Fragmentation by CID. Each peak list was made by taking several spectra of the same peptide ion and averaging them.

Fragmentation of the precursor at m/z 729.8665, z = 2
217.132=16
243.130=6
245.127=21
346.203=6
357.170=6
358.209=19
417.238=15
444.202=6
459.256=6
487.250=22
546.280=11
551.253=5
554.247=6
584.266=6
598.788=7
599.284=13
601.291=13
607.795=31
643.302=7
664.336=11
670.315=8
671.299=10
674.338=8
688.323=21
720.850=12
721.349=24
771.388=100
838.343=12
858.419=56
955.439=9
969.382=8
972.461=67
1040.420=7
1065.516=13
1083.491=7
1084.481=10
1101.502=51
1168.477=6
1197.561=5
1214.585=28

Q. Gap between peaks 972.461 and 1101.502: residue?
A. For a gap of 129.041, the match is glutamate (E), with residue mass 129.043.

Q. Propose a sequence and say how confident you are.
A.
1. MLLENSPQEAQAK, high

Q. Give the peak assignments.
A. 217.132 a2; 243.130 internal LE; 245.127 b2; 346.203 y3; 357.170 internal LEN; 358.209 b3; 417.238 y4; 444.202 internal LENS; 459.256 a4; 487.250 b4; 546.280 y5; 551.253 y10²⁺; 554.247 internal PQEAQ; 584.266 b5-NH3; 598.788 y11-H2O²⁺; 599.284 y11-NH3²⁺; 601.291 b5; 607.795 y11²⁺; 664.336 y12²⁺; 670.315 b6-H2O; 671.299 b6-NH3; 674.338 y6; 688.323 b6; 720.850 p-H2O²⁺; 721.349 p-NH3²⁺; 771.388 y7; 858.419 y8; 955.439 y9-NH3; 972.461 y9; 1083.491 y10-H2O; 1084.481 y10-NH3; 1101.502 y10; 1197.561 y11-NH3; 1214.585 y11

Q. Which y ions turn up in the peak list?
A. y3, y4, y5, y6, y7, y8, y9, y10, y11 and y12.

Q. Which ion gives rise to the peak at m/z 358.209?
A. It is b3 at m/z 358.209: the first 3 residues (MLL), charge 1+.

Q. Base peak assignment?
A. That peak, m/z 771.388, is y7: the last 7 residues (PQEAQAK), charge 1+.